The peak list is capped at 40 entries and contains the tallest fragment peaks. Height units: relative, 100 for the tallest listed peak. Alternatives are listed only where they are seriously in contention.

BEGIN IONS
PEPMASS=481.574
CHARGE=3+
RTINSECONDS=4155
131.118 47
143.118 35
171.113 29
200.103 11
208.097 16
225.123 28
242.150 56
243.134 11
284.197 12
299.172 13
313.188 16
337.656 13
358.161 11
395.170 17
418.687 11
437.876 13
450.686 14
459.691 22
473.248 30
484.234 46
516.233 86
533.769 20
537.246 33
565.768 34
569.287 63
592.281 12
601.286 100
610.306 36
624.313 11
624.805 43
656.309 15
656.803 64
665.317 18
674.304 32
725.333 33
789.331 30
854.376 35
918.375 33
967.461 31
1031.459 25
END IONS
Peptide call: IQAVLEDHSQM[Oxidation]R, probability 99%
Molecular formula: C59H99N19O21S; Theoretical neutral mass: 1441.6984 Da; Matched intensity: 88%; Backbone bonds with an ion: 8 of 11; Protein: Telomerase-binding protein EST1A (SMG6, Q86US8); Location: 1226-1237; Species: Homo sapiens; Neutral mass: 1441.700 Da; Order not fixed by the main ion series: S9-R12
Fragment assignments: 537.246 is y4, 674.304 is y5 +H, 337.656 is y5 2+, 789.331 is y6 +D, 395.170 is y6 2+, 918.375 is y7 +E, 459.691 is y7 2+, 1031.459 is y8 +L, 516.233 is y8 2+, 565.768 is y9 2+ +V, 601.286 is y10 2+ +A, 665.317 is y11 2+ +Q, 242.150 is b2 +IQ, 313.188 is b3 +A, 473.248 is y4-CH4SO, 610.306 is y5-CH4SO, 725.333 is y6-CH4SO, 854.376 is y7-CH4SO, 450.686 is y7-H2O 2+, 967.461 is y8-CH4SO, 484.234 is y8-CH4SO 2+, 533.769 is y9-CH4SO 2+, 569.287 is y10-CH4SO 2+, 592.281 is y10-H2O 2+, 656.309 is y11-H2O 2+, 656.803 is y11-NH3 2+, 225.123 is b2-NH3, 143.118 is int(AV-CO), 171.113 is int(AV), 200.103 is int(QA), 243.134 is int(LE), 284.197 is int(AVL), 299.172 is int(QAV), 358.161 is int(LED)

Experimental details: Sampled organism(s): Homo sapiens. Proteins were subjected to digestion with trypsin. These are HCD spectra.